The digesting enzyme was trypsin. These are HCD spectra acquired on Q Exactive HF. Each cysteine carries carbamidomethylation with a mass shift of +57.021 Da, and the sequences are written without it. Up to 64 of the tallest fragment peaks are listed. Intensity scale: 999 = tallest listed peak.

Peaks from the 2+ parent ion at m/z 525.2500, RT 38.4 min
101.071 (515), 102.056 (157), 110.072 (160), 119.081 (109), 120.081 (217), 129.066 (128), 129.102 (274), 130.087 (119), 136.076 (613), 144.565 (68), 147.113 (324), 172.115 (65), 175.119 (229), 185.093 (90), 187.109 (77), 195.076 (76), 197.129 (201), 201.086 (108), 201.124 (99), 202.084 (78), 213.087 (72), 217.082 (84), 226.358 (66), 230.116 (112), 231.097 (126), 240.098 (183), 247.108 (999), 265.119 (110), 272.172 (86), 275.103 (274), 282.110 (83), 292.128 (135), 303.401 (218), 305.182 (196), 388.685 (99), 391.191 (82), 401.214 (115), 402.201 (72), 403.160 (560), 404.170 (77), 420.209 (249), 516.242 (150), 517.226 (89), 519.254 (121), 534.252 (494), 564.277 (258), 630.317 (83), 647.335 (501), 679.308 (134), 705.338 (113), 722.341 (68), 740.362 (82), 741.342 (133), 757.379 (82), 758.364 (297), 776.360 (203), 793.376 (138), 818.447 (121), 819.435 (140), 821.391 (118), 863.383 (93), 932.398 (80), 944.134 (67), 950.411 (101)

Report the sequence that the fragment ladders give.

In neutral form, the 2+ precursor at m/z 525.2500 has a mass of 1048.485 Da.

The y series is read from the C-terminus and starts from water plus a proton (19.018):
y1 175.119: +156.101 = R
y3 401.214: +226.095 = a gap that could be E + P
y4 564.277: +163.063 = Y
y5 679.308: +115.031 = D
y6 776.360: +97.052 = P
y7 863.383: +87.023 = S
y8 950.411: +87.028 = S
From the last y ion to the whole peptide (MH+): 99.08 = V

Reading, N- to C-terminus: VSSPDY<gap 226.095>R (unresolved stretches are given as masses).

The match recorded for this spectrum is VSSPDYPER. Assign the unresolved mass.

226.095: PE, 226.095 by calculation
Calculated mass 1048.483 Da; observed 1048.485 Da.

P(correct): 99%
Interpreted peaks:
102.056,Imm-E
136.076,Imm-Y
175.119,y1
187.109,b2
388.685,y6++
401.214,y3
516.242,parent-H2O++
564.277,y4
679.308,y5
776.360,y6
863.383,y7
932.398,y8-H2O
950.411,y8